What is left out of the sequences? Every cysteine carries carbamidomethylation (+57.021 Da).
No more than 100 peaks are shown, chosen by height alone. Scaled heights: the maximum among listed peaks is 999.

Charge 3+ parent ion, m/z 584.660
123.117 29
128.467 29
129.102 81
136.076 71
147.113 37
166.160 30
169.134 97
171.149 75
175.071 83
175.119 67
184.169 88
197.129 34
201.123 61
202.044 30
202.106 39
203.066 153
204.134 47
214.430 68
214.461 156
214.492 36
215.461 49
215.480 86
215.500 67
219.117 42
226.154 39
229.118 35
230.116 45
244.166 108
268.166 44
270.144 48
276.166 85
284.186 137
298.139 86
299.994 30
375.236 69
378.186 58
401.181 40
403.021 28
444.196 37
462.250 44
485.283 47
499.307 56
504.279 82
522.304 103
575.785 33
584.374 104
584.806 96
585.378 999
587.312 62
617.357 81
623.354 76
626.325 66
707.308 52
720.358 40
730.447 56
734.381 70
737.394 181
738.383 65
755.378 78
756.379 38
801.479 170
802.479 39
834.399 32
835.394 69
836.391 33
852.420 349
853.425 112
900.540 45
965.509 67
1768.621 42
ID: DREPKEPVALIETVR, probability 99%
Formula: C76H130N22O25
Calculated mass: 1750.9577 Da
Protein's organism: Saccharomyces cerevisiae
Assignments: 175.119 -> y_1 +R | 375.236 -> y_3 +TV | 504.279 -> y_4 +E | 617.357 -> y_5 +I | 730.447 -> y_6 +L | 801.479 -> y_7 +A | 900.540 -> y_8 +V | 499.307 -> y_9 2+ +P | 401.181 -> b_3 +DRE | 626.325 -> b_5 +PK | 755.378 -> b_6 +E | 378.186 -> b_6 2+ | 852.420 -> b_7 +P | 834.399 -> b_7-H2O | 835.394 -> b_7-NH3 | 268.166 -> internal PVA | 756.379 -> b_6 M+1 | 802.479 -> y_7 M+1 | 836.391 -> b_7-NH3 M+1 | 853.425 -> b_7 M+1

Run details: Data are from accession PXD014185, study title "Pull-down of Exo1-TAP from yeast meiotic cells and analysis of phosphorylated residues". Sample species: Saccharomyces cerevisiae. Recorded for this sample: strain: VBD2070; material: meiotic cells; genotype: ndt80 deletion, Exo1-TAP, inducible CDC5; treatment: CDC5 induction; time: 8 h 15 min in meiosis (1 h 15 min after CDC5 induction); medium: sporulation medium; extract: Exo1-TAP pull-down, excised gel band. The enzyme used for digestion was trypsin. Fragmentation was carried out by HCD, with Q Exactive HF-X as the instrument.